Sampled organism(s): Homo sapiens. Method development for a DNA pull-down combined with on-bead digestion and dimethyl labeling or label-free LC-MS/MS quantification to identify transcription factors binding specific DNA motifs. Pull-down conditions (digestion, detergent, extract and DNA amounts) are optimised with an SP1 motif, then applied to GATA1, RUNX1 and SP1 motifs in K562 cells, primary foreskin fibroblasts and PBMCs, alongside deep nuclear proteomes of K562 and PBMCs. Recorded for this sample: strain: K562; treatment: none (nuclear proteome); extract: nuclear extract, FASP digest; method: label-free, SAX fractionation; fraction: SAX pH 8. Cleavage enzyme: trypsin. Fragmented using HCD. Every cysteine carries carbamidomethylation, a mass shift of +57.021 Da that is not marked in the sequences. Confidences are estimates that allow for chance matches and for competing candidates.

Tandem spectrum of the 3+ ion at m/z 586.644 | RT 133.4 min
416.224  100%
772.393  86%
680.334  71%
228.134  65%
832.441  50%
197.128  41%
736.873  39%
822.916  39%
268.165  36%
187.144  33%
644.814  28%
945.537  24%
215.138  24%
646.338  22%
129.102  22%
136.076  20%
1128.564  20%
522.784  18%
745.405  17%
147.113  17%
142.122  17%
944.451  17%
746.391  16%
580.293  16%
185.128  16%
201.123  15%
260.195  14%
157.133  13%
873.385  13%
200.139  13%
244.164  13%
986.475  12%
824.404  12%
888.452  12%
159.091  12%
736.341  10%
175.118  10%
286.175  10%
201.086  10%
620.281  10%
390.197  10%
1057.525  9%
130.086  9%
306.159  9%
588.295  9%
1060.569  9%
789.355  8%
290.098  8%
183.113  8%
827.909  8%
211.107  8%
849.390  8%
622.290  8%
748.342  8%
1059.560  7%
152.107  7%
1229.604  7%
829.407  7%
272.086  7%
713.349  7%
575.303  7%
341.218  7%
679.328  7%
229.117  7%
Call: LTALAEDRPLFDGPSR (confidence 99%)
Share of listed intensity explained: 49%
Bond coverage: 10 of 15
Protein: Pre-mRNA cleavage complex 2 protein Pcf11 (PCF11, O94913)
Residues: 742-757
Observed mass: 1756.910 Da
Order not shown by the fragments: P9-D12, G13-S15
Fragment ions: 175.12 -> y1; 416.22 -> y4; 888.45 -> y8; 522.78 -> y9++; 580.29 -> y10++; 644.81 -> y11++; 680.33 -> y12++; 736.87 -> y13++; 772.39 -> y14++; 822.92 -> y15++; 215.14 -> b2; 286.18 -> b3; 197.13 -> b2-H2O; 268.17 -> b3-H2O; 187.14 -> a2; 157.13 -> int. AL-CO; 185.13 -> int. AL; 201.09 -> int. AE
Probable second peptide in the scan: INISVAEADLK (2+), giving 147.11 -> y1; 228.13 -> b2; 260.20 -> y2; 341.22 -> b3; 575.30 -> y5; 646.34 -> y6; 745.41 -> y7; 832.44 -> y8; 1059.56 -> y10